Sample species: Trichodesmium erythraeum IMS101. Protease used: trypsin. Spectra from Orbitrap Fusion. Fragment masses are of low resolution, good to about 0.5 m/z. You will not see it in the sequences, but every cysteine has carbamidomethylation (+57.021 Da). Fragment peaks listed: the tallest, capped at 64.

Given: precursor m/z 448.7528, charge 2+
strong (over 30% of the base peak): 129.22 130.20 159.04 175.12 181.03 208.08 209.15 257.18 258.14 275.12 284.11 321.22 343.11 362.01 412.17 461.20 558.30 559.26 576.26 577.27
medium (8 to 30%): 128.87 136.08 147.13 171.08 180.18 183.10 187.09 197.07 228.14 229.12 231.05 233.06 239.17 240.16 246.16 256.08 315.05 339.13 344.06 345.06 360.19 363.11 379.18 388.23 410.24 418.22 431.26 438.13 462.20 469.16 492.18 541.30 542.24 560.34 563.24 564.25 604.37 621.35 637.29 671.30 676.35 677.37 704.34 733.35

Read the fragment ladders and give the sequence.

Given a precursor m/z of 448.7528 and a charge of 2+, the neutral mass equals 895.491 Da.

The y-ion series, read from the C-terminus, with a start of 19.018 (water plus a proton):
y1 147.13: +128.11 = K/Q
y2 275.12: +127.99 = K/Q
y3 461.20: +186.08 = W
y4 558.30: +97.10 = P
y5 671.30: +113.00 = L/I
The whole peptide (MH+) lies 225.20 above the last y ion, matching possibly K/Q + P

The steps fix <225.20>LPW(K/Q)(K/Q), where a mass stands for residues that they leave open. Mass does not tell L from I, so L stands for either.

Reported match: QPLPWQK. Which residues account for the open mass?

225.20 = QP (calculated 225.111)
The peptide's calculated mass is 895.492 Da.

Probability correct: 99%
Identified fragments: y1 = 147.13, imm. W = 159.04, b2-H2O = 208.08, y2-H2O = 257.18, y2 = 275.12, b3-H2O = 321.22, b3 = 339.13, b4-H2O = 418.22, y3 = 461.20, y4 = 558.30, b5-H2O = 604.37, y5 = 671.30, b6-NH3 = 733.35